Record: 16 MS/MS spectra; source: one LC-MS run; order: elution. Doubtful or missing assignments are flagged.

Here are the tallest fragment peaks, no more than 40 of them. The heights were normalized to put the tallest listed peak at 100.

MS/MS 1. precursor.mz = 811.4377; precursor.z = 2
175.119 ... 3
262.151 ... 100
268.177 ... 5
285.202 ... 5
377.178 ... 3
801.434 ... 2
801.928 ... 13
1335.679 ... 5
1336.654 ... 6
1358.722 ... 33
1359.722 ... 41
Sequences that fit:
- KRPFYHLTVTDSR at M+2 | strong, 90%
Annotation: y1 175.12, y2 262.15, b2-17 268.18, b2 285.20, y3 377.18, parent-18^2 801.43, parent-17^2 801.93, y11 1335.68, b11 1358.72, b11+i 1359.72

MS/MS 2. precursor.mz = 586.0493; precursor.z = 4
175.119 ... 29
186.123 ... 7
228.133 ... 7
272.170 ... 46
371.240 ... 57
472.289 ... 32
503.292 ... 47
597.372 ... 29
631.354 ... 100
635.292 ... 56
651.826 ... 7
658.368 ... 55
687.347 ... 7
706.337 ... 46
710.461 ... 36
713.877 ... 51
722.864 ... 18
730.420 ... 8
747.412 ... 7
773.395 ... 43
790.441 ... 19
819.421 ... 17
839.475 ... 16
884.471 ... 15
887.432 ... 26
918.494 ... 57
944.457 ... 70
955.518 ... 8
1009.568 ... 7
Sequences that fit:
- ATTDKNPWSAVDVAHVQTFPR at M+1 | strong, 90%
Annotation: y1 175.12, y2 272.17, b12-17^2 635.29, y13^2 713.88, y6 747.41, y7 884.47, y8 955.52

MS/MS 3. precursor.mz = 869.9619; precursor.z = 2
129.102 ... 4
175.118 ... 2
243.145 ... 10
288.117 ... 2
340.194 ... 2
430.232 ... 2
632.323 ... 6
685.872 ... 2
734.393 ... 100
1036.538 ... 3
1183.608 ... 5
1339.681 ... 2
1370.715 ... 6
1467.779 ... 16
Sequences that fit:
- GGGVPPTSALEQQVLER at M+1 | weak, 60%
Annotation: y1 175.12, y12^2 685.87, y13^2 734.39, y12 1370.72, y13 1467.78

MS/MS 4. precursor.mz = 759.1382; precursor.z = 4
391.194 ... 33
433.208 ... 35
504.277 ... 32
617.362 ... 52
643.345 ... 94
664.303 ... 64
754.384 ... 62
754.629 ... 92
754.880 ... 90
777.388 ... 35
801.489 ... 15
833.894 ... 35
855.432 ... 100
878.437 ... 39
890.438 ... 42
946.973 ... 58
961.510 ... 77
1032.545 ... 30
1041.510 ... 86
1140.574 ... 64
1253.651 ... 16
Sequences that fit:
- RGLVEQGDWVILTKGDSYHTIGGTNGMK at M+1 | strong, 90%
Annotation: y7 664.30, parent-18^4 754.38, parent-17^4 754.63, parent-17^4+i 754.88, y8 777.39, y16^2 833.89, b8 855.43, y9 878.44, y17^2 890.44, y18^2 946.97, b9 1041.51, b10 1140.57, b11 1253.65

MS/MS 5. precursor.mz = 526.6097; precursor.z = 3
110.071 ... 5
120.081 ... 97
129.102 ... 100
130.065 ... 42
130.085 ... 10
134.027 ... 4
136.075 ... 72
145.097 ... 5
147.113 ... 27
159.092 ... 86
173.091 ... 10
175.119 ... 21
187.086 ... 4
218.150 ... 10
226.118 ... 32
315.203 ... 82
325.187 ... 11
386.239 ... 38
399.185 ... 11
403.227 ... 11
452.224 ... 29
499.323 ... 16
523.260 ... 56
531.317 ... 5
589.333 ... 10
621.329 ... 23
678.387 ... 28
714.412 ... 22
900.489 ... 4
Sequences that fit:
- ATFNSGVWSQLAPAK at M+1 | very strong, 99%
Annotation: imm(F) 120.08, y1-18 129.10, y1-17 130.09, a2 145.10, y1 147.11, imm(W) 159.09, b2 173.09, y2 218.15, y3 315.20, y4 386.24, y5 499.32, y7 714.41, y8 900.49

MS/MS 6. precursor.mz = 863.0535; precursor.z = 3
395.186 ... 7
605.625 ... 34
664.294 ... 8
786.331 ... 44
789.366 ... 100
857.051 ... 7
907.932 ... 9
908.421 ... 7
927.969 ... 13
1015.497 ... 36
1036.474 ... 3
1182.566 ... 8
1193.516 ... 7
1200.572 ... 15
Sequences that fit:
- GMYFTGDGARRDEDGYYWITGR at M+1 | weak, 60%
Annotation: b12^2 664.29, b14^2 786.33, parent-17^3 857.05, y15^2 907.93, y8 1015.50

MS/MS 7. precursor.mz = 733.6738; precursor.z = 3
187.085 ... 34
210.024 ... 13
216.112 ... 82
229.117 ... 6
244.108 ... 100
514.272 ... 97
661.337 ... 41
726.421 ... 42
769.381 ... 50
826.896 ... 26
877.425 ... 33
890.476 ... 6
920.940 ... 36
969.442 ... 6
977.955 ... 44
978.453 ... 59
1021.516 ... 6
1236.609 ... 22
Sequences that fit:
- GWNSTDGMLSQMTKFPNQR at M+1 | strong, 95%
Annotation: a2 216.11, b2 244.11, y4 514.27, y5 661.34, y13^2 769.38, y14^2 826.90, y15^2 877.43, y7 890.48, y16^2 920.94, y17-17^2 969.44, y17^2 977.96, y17^2+i 978.45, y8 1021.52, y10 1236.61

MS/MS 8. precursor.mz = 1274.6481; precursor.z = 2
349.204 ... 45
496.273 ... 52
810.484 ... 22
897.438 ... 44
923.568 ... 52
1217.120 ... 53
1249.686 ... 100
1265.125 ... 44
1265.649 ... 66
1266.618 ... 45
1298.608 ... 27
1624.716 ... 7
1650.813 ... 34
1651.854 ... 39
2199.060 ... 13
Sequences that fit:
- DILAGALRLPNDQTGDC[Carbamidomethyl]QLFTTK at M+1 | strong, 90%
Annotation: y3 349.20, y4 496.27, b8 810.48, y7 897.44, b9 923.57, b12 1249.69, parent-18^2 1265.13, parent-17^2 1265.65, y11 1298.61, y14 1624.72, b16 1650.81, b20 2199.06

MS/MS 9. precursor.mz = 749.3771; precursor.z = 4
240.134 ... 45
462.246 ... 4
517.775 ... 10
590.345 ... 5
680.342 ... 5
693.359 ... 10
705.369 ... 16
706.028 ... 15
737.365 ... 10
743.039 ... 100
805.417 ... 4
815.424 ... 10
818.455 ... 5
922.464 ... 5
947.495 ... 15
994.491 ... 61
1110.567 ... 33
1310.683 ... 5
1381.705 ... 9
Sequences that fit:
- FSRVQSLYDFLYEPPRFVTDEDIR at M+2 | weak, 60%
Annotation: b6 705.37, y12^2 737.37, b7 818.46, y8 994.49

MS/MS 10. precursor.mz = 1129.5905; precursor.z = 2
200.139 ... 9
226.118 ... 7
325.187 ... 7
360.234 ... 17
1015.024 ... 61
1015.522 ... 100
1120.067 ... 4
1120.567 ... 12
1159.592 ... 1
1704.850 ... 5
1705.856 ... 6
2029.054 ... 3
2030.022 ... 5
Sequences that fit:
- NIPQVC[Carbamidomethyl]GSLKEALEELDKGR at M+2 | strong, 90%
Annotation: a2 200.14, PQ internal 226.12, b3 325.19, y3 360.23, y18^2 1015.02, y18^2+i 1015.52, parent-17^2 1120.07, parent-17^2+i 1120.57, y10 1159.59, y15 1704.85, y15+i 1705.86, y18 2029.05

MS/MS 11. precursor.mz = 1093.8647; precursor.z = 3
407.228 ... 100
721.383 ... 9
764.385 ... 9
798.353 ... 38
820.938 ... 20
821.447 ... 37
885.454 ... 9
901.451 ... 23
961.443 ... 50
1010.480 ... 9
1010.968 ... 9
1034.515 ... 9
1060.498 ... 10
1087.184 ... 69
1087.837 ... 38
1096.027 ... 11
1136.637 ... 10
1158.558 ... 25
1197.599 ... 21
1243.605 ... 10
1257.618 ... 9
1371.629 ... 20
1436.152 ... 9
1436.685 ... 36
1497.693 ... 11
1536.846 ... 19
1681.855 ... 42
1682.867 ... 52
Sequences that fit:
- FLGEHWAC[Carbamidomethyl]ELQHSPLDVVAWHGSNVPYK at M+3 | strong, 90%
Annotation: y3 407.23, y7 764.39, b13^2 798.35, y8 901.45, b17^2 1010.48, parent-17^3 1087.18, y10 1158.56, y11 1257.62, b11 1371.63, y15 1681.86, y15+i 1682.87

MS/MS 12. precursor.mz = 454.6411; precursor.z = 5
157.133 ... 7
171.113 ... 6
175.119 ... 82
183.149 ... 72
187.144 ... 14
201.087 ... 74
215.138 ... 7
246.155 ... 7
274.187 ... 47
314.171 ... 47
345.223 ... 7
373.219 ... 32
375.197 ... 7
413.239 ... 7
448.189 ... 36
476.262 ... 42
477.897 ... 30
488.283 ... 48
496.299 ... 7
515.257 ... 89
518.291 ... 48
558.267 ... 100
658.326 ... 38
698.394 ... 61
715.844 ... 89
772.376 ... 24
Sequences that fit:
- AELVQALLDSLHETHDHLAR at M+1 | very strong, 99%
Annotation: y1 175.12, b2 201.09, y2 246.16, b3 314.17, b4 413.24, y4 496.30, y13^3 515.26, y9^2 558.27, y11^2 658.33, y12^2 715.84, y13^2 772.38

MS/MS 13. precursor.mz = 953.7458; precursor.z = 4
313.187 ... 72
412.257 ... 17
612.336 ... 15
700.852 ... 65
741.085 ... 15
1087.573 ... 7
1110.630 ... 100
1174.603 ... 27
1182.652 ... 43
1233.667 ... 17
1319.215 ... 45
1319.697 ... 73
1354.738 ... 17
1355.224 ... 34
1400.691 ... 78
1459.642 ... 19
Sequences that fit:
- AQIVAEYQQ[Deamidated]AAGDTGSPEVQVALLTANINKLQGHFK at M+1 | very weak, 20%
- AQIVAEYQ[Deamidated]QAAGDTGSPEVQVALLTANINKLQGHFK at M+1 | very weak, 15%
- AQIVAEYQQAAGDTGSPEVQVALLTANINKLQGHFK at M+2 | very weak, 10%
Annotation (top candidate): b3 313.19, b4 412.26, b6 612.34, y20^2 1110.63, y22^2 1182.65, y25^2 1319.22, y26^2 1354.74

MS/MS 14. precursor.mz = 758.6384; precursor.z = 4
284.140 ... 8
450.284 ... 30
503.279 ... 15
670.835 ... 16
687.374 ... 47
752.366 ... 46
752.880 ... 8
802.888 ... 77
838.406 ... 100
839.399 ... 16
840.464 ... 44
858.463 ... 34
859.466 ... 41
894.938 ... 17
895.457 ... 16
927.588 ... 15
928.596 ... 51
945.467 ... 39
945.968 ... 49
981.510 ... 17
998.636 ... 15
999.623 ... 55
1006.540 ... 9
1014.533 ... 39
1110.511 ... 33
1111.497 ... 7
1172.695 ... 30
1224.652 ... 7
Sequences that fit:
- VPLIGFSGSPWTLATYMVEGGSSKDFRK at M+1 | strong, 90%
Annotation: PW internal 284.14, y3 450.28, y12^2 670.84, y13^2 752.37, y14^2 802.89, y15^2 838.41, b9-18 840.46, b9 858.46, b9+i 859.47, y16^2 894.94, y17^2 945.47, y17^2+i 945.97, y9 981.51, b12-18 1224.65

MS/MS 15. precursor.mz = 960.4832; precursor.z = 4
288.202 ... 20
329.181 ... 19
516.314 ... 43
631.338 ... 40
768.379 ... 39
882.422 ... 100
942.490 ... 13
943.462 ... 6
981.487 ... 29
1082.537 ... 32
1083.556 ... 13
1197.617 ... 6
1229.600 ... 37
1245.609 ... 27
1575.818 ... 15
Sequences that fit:
- TQVVVDQMREYLLKDEADTVSSVFTVNGFNFAGR at M+3 | weak, 60%
Annotation: b3 329.18, y7 768.38, y8 882.42, y9 981.49, y10 1082.54, y11 1229.60, y33^3 1245.61, b13 1575.82

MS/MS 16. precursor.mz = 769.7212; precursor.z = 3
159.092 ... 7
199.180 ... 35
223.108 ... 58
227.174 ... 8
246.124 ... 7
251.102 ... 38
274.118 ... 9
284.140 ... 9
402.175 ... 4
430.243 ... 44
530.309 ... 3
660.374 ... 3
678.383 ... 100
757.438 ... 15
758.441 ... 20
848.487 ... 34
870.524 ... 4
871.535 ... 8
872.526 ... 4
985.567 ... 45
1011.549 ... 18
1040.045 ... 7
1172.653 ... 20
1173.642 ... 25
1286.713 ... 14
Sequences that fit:
- SWQLGYGLDFGAYGIPGLTYK at M+1 | strong, 90%
Annotation: imm(W) 159.09, a2 246.12, b2 274.12, b3 402.18, y6-18 660.37, y6 678.38, y8 848.49, y9 1011.55

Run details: Organism(s): Pseudomonas putida KT2440. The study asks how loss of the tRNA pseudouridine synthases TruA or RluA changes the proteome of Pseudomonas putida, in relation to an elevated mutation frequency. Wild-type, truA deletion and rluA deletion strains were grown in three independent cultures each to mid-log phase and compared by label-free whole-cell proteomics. Recorded for this sample: strain: PaW85 (KT2440 isogenic); material: whole cells; genotype: truA deletion; medium: M9 glucose + casamino acids; time: mid-log phase. The protease here was trypsin. Instrument | LTQ Orbitrap XL.